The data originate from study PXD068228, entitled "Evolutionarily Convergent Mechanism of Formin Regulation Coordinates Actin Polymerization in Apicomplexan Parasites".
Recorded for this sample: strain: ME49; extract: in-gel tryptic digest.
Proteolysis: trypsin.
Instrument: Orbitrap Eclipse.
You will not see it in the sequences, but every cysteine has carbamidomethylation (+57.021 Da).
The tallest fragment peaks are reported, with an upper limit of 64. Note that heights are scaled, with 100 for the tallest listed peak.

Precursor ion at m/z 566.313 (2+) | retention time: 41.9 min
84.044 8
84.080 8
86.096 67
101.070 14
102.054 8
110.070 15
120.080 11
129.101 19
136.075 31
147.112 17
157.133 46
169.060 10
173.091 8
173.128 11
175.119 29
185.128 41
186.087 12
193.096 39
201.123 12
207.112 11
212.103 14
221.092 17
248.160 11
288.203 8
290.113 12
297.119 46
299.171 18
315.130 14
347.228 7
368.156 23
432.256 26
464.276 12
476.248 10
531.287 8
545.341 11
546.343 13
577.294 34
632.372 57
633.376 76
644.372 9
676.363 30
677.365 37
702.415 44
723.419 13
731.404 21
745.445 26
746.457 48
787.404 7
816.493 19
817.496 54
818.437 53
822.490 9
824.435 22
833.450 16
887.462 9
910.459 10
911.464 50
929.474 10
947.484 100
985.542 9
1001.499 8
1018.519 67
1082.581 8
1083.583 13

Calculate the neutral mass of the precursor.
1130.611 Da, the result of (m/z minus 1.00728) times 2.

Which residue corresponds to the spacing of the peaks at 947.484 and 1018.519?
They sit 71.035 apart, and that matches alanine (A) (residue mass 71.037).

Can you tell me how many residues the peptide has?
The peptide is 11 residues long.

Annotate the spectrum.
147.112 = y1 +K | 248.160 = y2 +T | 347.228 = y3 +V | 702.415 = y7 | 833.450 = y8 +M | 947.484 = y9 +N | 1018.519 = y10 +A | 185.128 = b2 +LA | 299.171 = b3 +N | 129.101 = y1-H2O | 929.474 = y9-H2O | 1001.499 = y10-NH3 | 157.133 = a2 | 84.080 = immonium K-NH3 | 86.096 = immonium L/I

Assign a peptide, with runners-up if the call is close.
LANMGNALVTK - firm, 99%
Probable second peptide in the scan: IAESSLNELR/2 at m/z 566.30, with 175.119 = y1 | 288.203 = y2 | 531.287 = y4 | 644.372 = y5 | 731.404 = y6 | 818.437 = y7